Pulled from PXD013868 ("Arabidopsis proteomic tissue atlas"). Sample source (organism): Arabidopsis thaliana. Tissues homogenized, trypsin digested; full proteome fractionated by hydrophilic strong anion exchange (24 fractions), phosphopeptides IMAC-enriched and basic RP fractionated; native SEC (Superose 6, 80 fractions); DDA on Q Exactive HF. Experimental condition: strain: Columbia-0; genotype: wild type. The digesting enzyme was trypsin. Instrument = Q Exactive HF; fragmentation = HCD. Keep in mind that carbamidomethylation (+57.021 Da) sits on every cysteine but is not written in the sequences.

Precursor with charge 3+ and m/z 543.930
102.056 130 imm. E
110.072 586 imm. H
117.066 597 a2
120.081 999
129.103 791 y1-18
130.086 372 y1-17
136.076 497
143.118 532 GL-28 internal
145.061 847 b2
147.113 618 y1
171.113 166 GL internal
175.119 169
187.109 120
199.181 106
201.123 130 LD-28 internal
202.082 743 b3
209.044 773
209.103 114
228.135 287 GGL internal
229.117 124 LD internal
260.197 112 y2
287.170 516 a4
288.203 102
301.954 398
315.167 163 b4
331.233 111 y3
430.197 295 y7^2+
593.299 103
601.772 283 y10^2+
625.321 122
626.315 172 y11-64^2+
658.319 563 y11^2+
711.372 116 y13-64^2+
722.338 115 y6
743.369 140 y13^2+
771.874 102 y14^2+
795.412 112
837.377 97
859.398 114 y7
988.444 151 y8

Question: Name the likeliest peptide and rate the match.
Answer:
* SGGLLDVEHDM[Oxidation]EALK - 0.99

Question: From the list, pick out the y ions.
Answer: y1, y2, y3, y6, y7, y8, y10, y11, y13 and y14.

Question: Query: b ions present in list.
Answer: b2, b3 and b4.

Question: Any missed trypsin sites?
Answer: No.

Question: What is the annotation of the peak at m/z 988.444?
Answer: Identity of m/z 988.444: y8 - the last 8 residues (EHDMEALK), charge 1+.